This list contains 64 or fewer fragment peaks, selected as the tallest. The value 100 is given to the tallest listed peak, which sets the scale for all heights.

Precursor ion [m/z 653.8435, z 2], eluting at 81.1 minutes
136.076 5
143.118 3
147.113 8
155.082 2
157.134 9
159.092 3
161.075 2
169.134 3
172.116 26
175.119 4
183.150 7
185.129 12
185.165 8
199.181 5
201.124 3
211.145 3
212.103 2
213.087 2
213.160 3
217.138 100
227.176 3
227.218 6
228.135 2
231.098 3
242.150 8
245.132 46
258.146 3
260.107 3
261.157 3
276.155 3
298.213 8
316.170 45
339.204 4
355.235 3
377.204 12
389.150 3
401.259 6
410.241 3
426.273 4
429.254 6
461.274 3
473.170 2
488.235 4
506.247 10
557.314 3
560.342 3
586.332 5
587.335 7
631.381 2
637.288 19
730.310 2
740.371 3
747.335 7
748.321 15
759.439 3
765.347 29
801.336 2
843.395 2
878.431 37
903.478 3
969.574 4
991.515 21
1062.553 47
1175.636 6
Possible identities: {"MLALIQMETEK": "firm"}
Modifications: none | Chemical formula: C56H99N13O18S2 | Monoisotopic mass: 1305.6672 Da | Protein match: NADH dehydrogenase [ubiquinone] 1 beta subcomplex subunit 5, mitochondrial isoform X1 (ndufb5, A0AC58JSR1) | Protein positions: 186-196 | Observed mass: 1305.672 Da | Order not fixed by the main ion series: none
Assigned peaks:
147.11,y1
276.16,y2
377.20,y3
506.25,y4
637.29,y5
765.35,y6
878.43,y7
991.52,y8
1062.55,y9
1175.64,y10
245.13,b2
316.17,b3
429.25,b4
258.15,y2-H2O
488.24,y4-H2O
747.34,y6-H2O
748.32,y6-NH3
217.14,a2
401.26,a4
157.13,internal LA-CO
185.13,internal LA
199.18,internal LI-CO
213.09,internal ET-H2O
227.18,internal LI
231.10,internal ET
242.15,internal IQ
260.11,internal QM
298.21,internal LAL
355.24,internal LIQ
389.15,internal QME
426.27,internal ALIQ

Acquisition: The sample was sourced from Danio rerio. The peptides come from proteins digested with trypsin. These are HCD spectra.